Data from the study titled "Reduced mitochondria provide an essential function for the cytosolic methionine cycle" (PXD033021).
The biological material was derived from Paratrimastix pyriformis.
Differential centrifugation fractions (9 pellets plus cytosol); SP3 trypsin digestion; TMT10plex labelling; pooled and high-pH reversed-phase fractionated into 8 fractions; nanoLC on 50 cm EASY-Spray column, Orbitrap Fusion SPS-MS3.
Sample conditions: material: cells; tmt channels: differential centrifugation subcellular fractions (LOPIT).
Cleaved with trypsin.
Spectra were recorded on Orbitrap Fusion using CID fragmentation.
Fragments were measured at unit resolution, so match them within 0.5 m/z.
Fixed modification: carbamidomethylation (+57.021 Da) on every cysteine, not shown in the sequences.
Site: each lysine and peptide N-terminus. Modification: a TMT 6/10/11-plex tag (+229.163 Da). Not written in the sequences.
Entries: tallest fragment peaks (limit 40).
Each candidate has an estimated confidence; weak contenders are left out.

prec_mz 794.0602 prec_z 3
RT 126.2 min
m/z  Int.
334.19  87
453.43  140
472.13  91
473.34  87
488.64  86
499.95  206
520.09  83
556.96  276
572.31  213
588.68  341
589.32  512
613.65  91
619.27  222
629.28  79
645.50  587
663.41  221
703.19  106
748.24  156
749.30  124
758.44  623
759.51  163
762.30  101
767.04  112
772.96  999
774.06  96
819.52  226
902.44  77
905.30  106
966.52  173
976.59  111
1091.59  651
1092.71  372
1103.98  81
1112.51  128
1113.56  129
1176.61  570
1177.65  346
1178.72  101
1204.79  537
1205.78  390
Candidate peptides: {"SVGVGEFADLPLM[+15.9949]AEFCHR": 0.99}
Modifications: oxidation on M13
Monoisotopic mass: 2379.1554 Da
Precursor mass error: +1.4 ppm
Intensity explained: 64%
Cleavages seen: 13 of 18
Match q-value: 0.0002
Labelled peaks:
ion	m/z
y3	472.13
y4	619.27
y5	748.24
y6	819.52
y7	966.52
y9	1176.61
y9^2	588.68
y10^2	645.50
y11^2	703.19
b4	572.31
b5	629.28
b6	758.44
b7^2	453.43
b8	976.59
b9	1091.59
b10	1204.79
b18^2	1103.98
y15^2 or b7	905.30
b6 M+1	759.51
b9 M+1	1092.71
y9 M+1	1177.65
b10 M+1	1205.78